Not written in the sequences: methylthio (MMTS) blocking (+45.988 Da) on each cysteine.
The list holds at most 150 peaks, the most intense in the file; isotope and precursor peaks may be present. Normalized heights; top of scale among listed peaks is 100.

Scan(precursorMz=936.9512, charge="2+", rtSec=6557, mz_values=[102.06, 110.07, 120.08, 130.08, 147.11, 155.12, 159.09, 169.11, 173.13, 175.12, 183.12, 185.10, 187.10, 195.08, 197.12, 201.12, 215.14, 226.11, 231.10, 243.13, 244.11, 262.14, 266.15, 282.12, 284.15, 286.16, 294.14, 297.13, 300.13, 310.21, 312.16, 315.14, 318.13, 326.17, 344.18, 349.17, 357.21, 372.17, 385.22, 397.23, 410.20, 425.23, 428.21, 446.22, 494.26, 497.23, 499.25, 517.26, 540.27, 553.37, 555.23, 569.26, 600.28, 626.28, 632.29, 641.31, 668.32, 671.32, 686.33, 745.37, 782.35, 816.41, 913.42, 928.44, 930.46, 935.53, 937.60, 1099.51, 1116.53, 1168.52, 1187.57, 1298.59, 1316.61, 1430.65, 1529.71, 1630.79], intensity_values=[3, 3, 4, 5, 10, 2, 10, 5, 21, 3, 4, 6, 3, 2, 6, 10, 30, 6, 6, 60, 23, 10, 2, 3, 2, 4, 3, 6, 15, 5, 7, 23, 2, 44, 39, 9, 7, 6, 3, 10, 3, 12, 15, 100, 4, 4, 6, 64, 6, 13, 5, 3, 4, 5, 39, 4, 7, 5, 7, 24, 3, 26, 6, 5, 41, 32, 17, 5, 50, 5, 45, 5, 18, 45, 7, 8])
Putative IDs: {"IETVNEAWNALDAPSDK": "99%"}
Intensity explained: 70%; Bonds covered: 15 of 16; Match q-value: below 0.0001; Taxon: Gallus gallus
Marked peaks: y1 147.11 | y2 262.14 | y3 349.17 | y4 446.22 | y5 517.26 | y6 632.29 | y7 745.37 | y8 816.41 | y9 930.46 | y10 1116.53 | y11 1187.57 | y12 1316.61 | y13 1430.65 | y14 1529.71 | y15 1630.79 | b2 243.13 | b3 344.18 | b6 686.33 | y4-H2O 428.21 | y5-H2O 499.25 | y9-NH3 913.42 | y10-NH3 1099.51 | b3-H2O 326.17 | b5-NH3 540.27 | b6-H2O 668.32 | a2 215.14 | parent-NH3++ 928.44 | int(ET) 231.10 | int(AWN) 372.17 | immonium E 102.06 | immonium W 159.09

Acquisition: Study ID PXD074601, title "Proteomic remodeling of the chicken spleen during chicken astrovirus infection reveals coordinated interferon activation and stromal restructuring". The sample analysed here came from Gallus gallus. Recorded for this sample: strain: specific-pathogen-free White Leghorn; material: spleen; time: 4 days post-infection. The protease used was trypsin. The spectra were recorded on Q Exactive.